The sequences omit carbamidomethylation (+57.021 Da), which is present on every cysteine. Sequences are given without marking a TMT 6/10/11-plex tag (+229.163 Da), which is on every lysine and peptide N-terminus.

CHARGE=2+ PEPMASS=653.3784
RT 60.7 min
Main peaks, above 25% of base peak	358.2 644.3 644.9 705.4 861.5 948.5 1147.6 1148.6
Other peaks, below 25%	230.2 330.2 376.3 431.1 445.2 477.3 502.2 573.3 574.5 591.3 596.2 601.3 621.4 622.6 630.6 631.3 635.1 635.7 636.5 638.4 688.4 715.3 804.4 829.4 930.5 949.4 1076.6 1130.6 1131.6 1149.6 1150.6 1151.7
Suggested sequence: QSGVNNTK (prob. 0.99)
Modifications: only the fixed ones
Chemical formula: C49[13C]8H98N14[15N]2O18
Calculated monoisotopic mass: 1304.7454 Da
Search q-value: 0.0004
Measured neutral mass: 1304.742 Da
Residues the ladder does not order: none
Ion assignments: 376.3 y1 +K, 477.3 y2 +T, 591.3 y3 +N, 705.4 y4 +N, 804.4 y5 +V, 861.5 y6 +G, 948.5 y7 +S, 358.2 b1 +Q, 445.2 b2 +S, 502.2 b3 +G, 601.3 b4 +V, 715.3 b5 +N, 829.4 b6 +N, 688.4 y4-NH3, 330.2 a1, 573.3 y3-H2O or a4, 930.5 b7 or y7-H2O, 644.3 precursor-H2O++, 949.4 y7 13C

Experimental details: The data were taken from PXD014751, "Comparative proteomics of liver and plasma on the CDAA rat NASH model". The sample originates from Rattus norvegicus. Experimental condition: strain: Han Wistar (RjHan:WI); time: 12 weeks on diet; diet: CDAA and CSAA animals mixed in one TMT plex. The enzyme used for digestion was trypsin. For these measurements the instrument was Orbitrap Fusion Lumos and fragmentation was done by CID. The fragment scans are low resolution (about ±0.5 m/z).